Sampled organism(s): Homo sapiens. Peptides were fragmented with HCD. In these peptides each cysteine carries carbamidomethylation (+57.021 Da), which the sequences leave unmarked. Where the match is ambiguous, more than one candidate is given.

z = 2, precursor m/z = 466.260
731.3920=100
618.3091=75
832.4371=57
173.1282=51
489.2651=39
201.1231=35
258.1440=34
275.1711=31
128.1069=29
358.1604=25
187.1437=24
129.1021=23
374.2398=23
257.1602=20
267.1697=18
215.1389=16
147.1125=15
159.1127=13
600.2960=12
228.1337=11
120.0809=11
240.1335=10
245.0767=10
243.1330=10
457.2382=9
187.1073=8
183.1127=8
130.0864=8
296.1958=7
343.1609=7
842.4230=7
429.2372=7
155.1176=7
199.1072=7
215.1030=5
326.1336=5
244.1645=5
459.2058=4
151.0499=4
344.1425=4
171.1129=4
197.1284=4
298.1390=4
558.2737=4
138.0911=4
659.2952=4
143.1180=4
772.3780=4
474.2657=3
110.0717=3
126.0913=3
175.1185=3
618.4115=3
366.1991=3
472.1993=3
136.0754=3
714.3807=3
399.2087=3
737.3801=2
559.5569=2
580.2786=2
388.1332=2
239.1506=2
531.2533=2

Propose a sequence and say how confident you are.
VTIEDVQK
How sure: very high

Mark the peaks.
{"129.1021": "y1-H2O", "130.0864": "y1-NH3", "147.1125": "y1", "173.1282": "a2", "183.1127": "b2-H2O", "187.1073": "internal-DV-CO", "187.1437": "internal-TI-CO", "197.1284": "internal-TI-H2O", "201.1231": "b2", "215.1030": "internal-DV", "215.1389": "internal-TI", "228.1337": "internal-VQ", "243.1330": "internal-IE", "245.0767": "internal-ED", "257.1602": "y2-H2O", "258.1440": "y2-NH3", "275.1711": "y2", "296.1958": "b3-H2O", "326.1336": "internal-EDV-H2O", "343.1609": "internal-DVQ", "344.1425": "internal-EDV", "358.1604": "internal-IED", "366.1991": "y6++", "374.2398": "y3", "459.2058": "internal-TIED", "472.1993": "internal-EDVQ", "489.2651": "y4", "558.2737": "b5", "600.2960": "y5-H2O", "618.3091": "y5", "731.3920": "y6", "832.4371": "y7"}

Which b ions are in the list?
b2 and b5.

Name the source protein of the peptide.
Phosphoserine aminotransferase (PSAT1, Q9Y617), residues 349 to 356.

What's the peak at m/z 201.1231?
m/z 201.1231 is b2: the first 2 residues (VT), charge 1+.